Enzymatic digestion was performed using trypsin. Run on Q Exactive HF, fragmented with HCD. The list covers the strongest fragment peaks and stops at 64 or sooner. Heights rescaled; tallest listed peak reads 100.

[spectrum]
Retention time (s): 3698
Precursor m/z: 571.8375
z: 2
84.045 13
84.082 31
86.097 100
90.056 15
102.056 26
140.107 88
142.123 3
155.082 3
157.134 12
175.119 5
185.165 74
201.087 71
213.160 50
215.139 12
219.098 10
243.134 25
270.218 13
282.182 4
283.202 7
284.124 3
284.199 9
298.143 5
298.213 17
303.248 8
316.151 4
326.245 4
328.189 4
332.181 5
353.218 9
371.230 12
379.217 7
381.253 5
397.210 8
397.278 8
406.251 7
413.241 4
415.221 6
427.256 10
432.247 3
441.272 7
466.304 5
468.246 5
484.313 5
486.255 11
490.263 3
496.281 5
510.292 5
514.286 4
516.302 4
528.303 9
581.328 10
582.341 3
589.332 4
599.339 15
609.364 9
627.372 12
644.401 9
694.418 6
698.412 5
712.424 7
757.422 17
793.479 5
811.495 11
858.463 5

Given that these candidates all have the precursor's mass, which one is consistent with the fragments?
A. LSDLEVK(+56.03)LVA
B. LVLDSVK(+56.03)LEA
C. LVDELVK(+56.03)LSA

The peptide is LVLDSVK(+56.03)LEA (B). How many b and y ions does each candidate match? 2 for A, 11 for B and 4 for C.

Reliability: fairly high
Fragment ions:
m/z 86.10: L/I immonium
m/z 185.17: a2+
m/z 201.09: y2-H2O+
m/z 213.16: b2+
m/z 102.06: E immonium
m/z 243.13: int(LE)
m/z 298.21: int(K(+56.03)L)
m/z 90.06: y1+
m/z 270.22: int(K(+56.03)L-CO)
m/z 84.05: E-H2O immonium
m/z 215.14: int(LE-CO)
m/z 371.23: int(SVK(+56.03))
m/z 627.37: b6+
m/z 811.50: b7+
m/z 486.26: int(DSVK(+56.03))
m/z 427.26: int(K(+56.03)LE)
m/z 219.10: y2+
m/z 353.22: int(SVK(+56.03)-H2O)
m/z 609.36: b6-H2O+
m/z 284.20: int(VK(+56.03))
m/z 528.30: b5+
m/z 441.27: b4+
m/z 406.25: b7++
m/z 415.22: int(VLDS)
m/z 793.48: b7-H2O+
m/z 332.18: y3+
m/z 510.29: b5-H2O+
m/z 298.14: int(LDS-H2O)
m/z 484.31: int(SVK(+56.03)L)
m/z 326.25: b3+
m/z 516.30: y4+
m/z 316.15: int(LDS)
m/z 328.19: int(VLD)